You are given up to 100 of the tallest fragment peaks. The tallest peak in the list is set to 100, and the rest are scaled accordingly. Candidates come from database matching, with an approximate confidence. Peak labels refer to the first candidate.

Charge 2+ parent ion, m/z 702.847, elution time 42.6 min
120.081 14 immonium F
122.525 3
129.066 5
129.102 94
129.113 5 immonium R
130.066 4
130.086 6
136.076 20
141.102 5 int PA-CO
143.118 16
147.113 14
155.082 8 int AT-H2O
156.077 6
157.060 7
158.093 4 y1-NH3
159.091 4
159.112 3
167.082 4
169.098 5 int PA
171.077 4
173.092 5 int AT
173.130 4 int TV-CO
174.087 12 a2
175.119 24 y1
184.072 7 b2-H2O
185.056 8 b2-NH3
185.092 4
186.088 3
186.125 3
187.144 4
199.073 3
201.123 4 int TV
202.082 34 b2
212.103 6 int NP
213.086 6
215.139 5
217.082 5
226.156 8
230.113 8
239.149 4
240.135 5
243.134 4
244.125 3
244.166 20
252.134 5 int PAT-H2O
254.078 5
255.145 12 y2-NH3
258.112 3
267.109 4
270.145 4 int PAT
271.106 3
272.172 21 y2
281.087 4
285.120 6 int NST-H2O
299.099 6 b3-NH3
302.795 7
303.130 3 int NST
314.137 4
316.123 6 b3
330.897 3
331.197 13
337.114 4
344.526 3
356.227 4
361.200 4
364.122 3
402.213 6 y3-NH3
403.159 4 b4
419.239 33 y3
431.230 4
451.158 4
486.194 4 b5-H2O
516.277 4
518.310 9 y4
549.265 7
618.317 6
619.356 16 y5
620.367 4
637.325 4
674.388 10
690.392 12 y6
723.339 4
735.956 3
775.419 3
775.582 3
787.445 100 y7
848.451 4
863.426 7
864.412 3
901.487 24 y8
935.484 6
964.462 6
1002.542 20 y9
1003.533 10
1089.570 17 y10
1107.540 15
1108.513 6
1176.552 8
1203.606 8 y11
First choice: NSNSTNPATVFPR
Probability: 99%
Mods: none | Formula: C59H93N19O21 | Monoisotopic mass: 1403.6793 Da | Intensity explained: 50% | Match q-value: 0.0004 | Residues whose order the peaks leave open: N1-S2

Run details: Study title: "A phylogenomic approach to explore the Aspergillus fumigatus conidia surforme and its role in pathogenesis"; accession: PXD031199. Recorded for this sample: material: conidial surface peptides (trypsin shaving); medium: potato dextrose agar. Digestion was done with trypsin. The experiment used Q Exactive HF as its mass spectrometer.